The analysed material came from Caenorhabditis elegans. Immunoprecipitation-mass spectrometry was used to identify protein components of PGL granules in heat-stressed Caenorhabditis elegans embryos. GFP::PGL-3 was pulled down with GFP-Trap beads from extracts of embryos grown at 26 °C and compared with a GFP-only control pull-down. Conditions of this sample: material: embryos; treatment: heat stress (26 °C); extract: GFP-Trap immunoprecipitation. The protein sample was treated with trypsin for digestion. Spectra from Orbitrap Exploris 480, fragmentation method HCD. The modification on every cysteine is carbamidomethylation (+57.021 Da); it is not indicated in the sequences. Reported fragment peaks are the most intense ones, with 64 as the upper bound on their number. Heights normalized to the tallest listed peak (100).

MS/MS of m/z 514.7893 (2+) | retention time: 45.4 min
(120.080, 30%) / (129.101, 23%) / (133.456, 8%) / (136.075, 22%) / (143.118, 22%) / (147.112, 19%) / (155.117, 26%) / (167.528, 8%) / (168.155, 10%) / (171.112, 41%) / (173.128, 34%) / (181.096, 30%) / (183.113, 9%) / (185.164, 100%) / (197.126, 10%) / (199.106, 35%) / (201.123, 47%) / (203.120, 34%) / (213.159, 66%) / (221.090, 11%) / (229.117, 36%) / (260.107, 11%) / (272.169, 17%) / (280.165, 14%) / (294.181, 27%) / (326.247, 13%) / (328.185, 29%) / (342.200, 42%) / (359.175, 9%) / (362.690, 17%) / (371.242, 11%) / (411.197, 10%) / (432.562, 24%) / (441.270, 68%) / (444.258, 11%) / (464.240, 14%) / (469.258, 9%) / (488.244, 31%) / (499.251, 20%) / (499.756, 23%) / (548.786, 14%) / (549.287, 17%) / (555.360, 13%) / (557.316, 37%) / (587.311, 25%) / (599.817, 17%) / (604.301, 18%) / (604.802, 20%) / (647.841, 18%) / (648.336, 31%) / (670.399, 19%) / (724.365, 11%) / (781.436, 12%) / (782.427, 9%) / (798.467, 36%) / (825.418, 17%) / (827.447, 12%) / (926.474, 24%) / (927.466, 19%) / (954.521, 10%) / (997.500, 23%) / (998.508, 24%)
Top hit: VMQIWVPR, 90%
Calculated monoisotopic mass: 1027.5637 Da
Precursor error: +0.3 ppm
Share of listed intensity explained: 12%
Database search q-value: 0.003
From protein: Strictosidine synthase conserved region domain-containing protein (CELE_T12G3.4, Q22437)
Position in protein: 310-317
Protein's organism: Caenorhabditis elegans
Measured neutral mass: 1027.564 Da
Fragment annotation:
557.316,y4+
798.467,y6+
203.120,a2+
670.399,y5+
272.169,y2+
781.436,y6-NH3+
371.242,y3+
359.175,b3+